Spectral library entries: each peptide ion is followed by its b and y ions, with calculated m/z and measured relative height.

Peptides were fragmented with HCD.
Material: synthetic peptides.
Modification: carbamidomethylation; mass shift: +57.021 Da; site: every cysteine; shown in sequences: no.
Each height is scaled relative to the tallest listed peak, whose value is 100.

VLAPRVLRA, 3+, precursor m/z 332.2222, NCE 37
213.16	6	b2
246.16	4	y2
269.18	1	b5++
307.71	2	y5++
356.23	100	y6++
359.24	8	y3
391.75	42	y7++
448.30	40	y8++
458.31	26	y4
537.35	9	b5
614.41	1	y5
711.46	2	y6
782.50	1	y7

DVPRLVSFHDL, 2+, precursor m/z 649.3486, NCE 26
132.10	1	y1
215.10	5	b2
247.13	5	y2
384.19	22	y3
468.26	2	b4
526.29	56	b9++
531.26	4	y4
542.30	34	y9++
581.34	2	b5
583.80	100	b10++
591.84	37	y10++
618.29	10	y5
680.41	13	b6
717.36	1	y6
767.44	7	b7
830.44	1	y7
914.51	41	b8
1051.57	4	b9
1083.59	8	y9

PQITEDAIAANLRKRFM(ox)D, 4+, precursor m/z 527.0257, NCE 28
134.04	1	y1
226.12	4	b2
339.20	5	b3
389.54	1	y9+++
413.22	4	y10+++
434.73	1	y6++
440.25	4	b4
450.92	8	y11+++
474.59	1	y12+++
491.27	1	y7++
512.94	1	y13+++
548.29	2	y8++
569.29	4	b5
583.81	18	y9++
589.63	1	y15+++
619.33	100	y10++
627.33	1	y16+++
675.87	28	y11++
684.32	17	b6
711.39	6	y12++
755.36	15	b7
768.90	4	y13++
833.42	1	y14++
868.44	1	b8
868.45	1	y6
883.95	1	y15++

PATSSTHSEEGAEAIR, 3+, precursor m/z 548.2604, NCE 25
169.10	29	b2
175.12	4	y1
270.14	11	b3
341.66	9	b7++
357.18	2	b4
359.24	4	y3
385.18	8	b8++
444.21	1	b5
449.70	9	b9++
481.23	2	y9++
488.28	4	y4
514.22	13	b10++
542.73	4	b11++
545.26	1	b6
549.76	7	y10++
559.32	4	y5
578.25	1	b12++
600.29	4	y11++
616.34	13	y6
642.77	4	b13++
643.80	7	y12++
682.32	3	b7
687.32	23	y13++
737.84	100	y14++
745.38	11	y7
773.36	53	y15++
874.43	5	y8
961.46	11	y9

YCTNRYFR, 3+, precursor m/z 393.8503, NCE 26
175.12	4	y1
243.13	1	y3++
321.18	1	y4++
322.19	1	y2
324.10	2	b2
378.20	3	y5++
428.72	43	y6++
485.25	2	y3
508.74	100	y7++
695.29	1	b5

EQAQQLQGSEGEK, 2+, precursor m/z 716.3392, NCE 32
147.11	16	y1
258.11	37	b2
276.16	5	y2
329.15	10	b3
333.18	35	y3
367.67	1	y7++
424.21	2	y8++
457.20	5	b4
462.22	17	y4
488.24	1	y9++
549.25	18	y5
552.27	6	y10++
585.26	6	b5
587.79	3	y11++
606.27	100	y6
651.82	1	y12++
698.35	7	b6
734.33	45	y7
826.41	1	b7
847.42	67	y8
975.47	42	y9
1103.53	18	y10
1174.57	47	y11
1285.57	1	b12

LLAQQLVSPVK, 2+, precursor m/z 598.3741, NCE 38
147.11	24	y1
227.18	70	b2
246.18	10	y2
298.21	9	b3
343.23	77	y3
426.27	4	b4
430.27	100	y4
449.77	1	y8++
529.33	31	y5
554.33	6	b5
642.42	36	y6
667.41	1	b6
770.48	32	y7
898.54	16	y8
969.57	56	y9
1082.66	8	y10

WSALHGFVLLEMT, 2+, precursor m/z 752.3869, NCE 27
120.07	26	y1
251.11	66	y2
380.15	10	y3
506.27	21	b9++
562.82	17	b10++
595.30	13	b5
627.34	51	b11++
799.39	13	b7
898.46	42	b8
1011.54	61	b9
1124.63	48	b10
1253.67	100	b11

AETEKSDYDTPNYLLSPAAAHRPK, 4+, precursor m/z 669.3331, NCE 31
147.11	3	y1
201.09	47	b2
244.17	14	y2
269.17	4	y4++
302.13	6	b3
304.68	4	y5++
340.20	6	y6++
375.72	3	y7++
400.27	10	y3
424.25	69	y8++
431.18	6	b4
441.92	1	y12+++
467.76	54	y9++
512.29	100	y14+++
520.21	5	b9++
524.31	60	y10++
537.33	19	y4
545.97	8	y15+++
559.27	5	b5
570.74	13	b10++
580.85	50	y11++
584.31	2	y16+++
608.36	15	y5
619.26	1	b11++
646.30	4	b6
662.38	45	y12++
676.29	3	b12++
679.40	14	y6
719.40	33	y13++
750.44	8	y7
757.82	3	b13++
761.33	12	b7
767.93	64	y14++
818.45	5	y15++
825.42	6	y22+++
847.49	44	y8
875.97	2	y16++
924.39	7	b8
934.52	26	y9
1039.42	22	b9
1047.61	16	y10
1058.53	1	y19++
1140.47	20	b10
1160.69	4	y11
1323.75	1	y12
1351.56	3	b12

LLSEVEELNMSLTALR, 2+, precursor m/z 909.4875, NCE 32
175.12	16	y1
227.18	35	b2
288.20	7	y2
314.21	13	b3
359.24	11	y3
443.25	18	b4
460.29	21	y4
542.32	6	b5
573.37	13	y5
660.40	36	y6
671.36	4	b6
791.44	29	y7
800.40	8	b7
905.49	78	y8
913.49	2	b8
1018.57	51	y9
1027.53	2	b9
1147.61	57	y10
1158.57	4	b10
1276.66	100	y11
1358.69	3	b12
1375.72	38	y12
1504.77	9	y13
1591.80	34	y14

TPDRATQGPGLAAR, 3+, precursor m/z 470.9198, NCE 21
175.12	1	y1
199.11	1	b2
215.64	1	y4++
246.16	1	y2
271.14	1	b5++
292.68	18	y6++
314.13	1	b3
317.19	5	y3
321.19	9	y7++
321.66	1	b6++
385.22	2	y8++
385.69	7	b7++
414.20	8	b8++
430.28	3	y4
435.74	1	y9++
462.73	2	b9++
470.24	3	b4
471.26	100	y10++
487.30	7	y5
491.24	2	b10++
541.27	1	b5
547.78	2	b11++
549.31	1	y11++
583.30	1	b12++
584.35	13	y6
606.83	7	y12++
641.37	14	y7
655.35	9	y13++
769.43	1	y8
770.38	6	b7
827.40	8	b8
981.47	1	b10